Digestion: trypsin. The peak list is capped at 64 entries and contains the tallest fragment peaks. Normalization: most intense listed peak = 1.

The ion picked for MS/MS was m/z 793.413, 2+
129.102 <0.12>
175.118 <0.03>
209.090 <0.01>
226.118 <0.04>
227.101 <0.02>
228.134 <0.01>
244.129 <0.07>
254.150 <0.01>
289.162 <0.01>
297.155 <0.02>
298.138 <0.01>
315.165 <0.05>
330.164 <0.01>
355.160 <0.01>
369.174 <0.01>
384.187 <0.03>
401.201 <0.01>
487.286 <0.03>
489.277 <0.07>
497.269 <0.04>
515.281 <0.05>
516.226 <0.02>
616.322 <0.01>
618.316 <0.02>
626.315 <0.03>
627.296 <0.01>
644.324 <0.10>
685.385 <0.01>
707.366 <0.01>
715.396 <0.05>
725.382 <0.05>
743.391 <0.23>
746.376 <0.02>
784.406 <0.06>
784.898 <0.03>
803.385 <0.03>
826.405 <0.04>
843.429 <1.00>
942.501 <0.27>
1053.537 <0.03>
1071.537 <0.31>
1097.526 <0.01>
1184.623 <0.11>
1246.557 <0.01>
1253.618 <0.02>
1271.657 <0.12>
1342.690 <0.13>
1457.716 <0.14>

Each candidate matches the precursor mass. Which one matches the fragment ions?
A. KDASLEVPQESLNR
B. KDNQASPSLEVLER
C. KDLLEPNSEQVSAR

A, namely KDASLEVPQESLNR.

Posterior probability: 0.99
Labelled peaks: y7 at 843.429 | y9 at 1071.537 | y8 at 942.501 | b7 at 743.391 | y13 at 1457.716 | y12 at 1342.690 | y11 at 1271.657 | y10 at 1184.623 | b6 at 644.324 | y4 at 489.277 | b2 at 244.129 | parent-H2O^2+ at 784.406 | b5 at 515.281 | a7 at 715.396 | b3 at 315.165 | b7-H2O at 725.382 | b2-H2O at 226.118 | y7-NH3 at 826.405 | b5-H2O at 497.269 | parent-NH3^2+ at 784.898 | a5 at 487.286 | b6-H2O at 626.315 | y1 at 175.118 | y9-H2O at 1053.537 | b4-H2O at 384.187 | y5 at 618.316 | b3-H2O at 297.155 | y6 at 746.376 | b2-NH3 at 227.101 | internal ASLE at 401.201 | internal SLE at 330.164 | y2 at 289.162 | internal LN at 228.134 | internal PQE at 355.160 | b6-NH3 at 627.296 | b3-NH3 at 298.138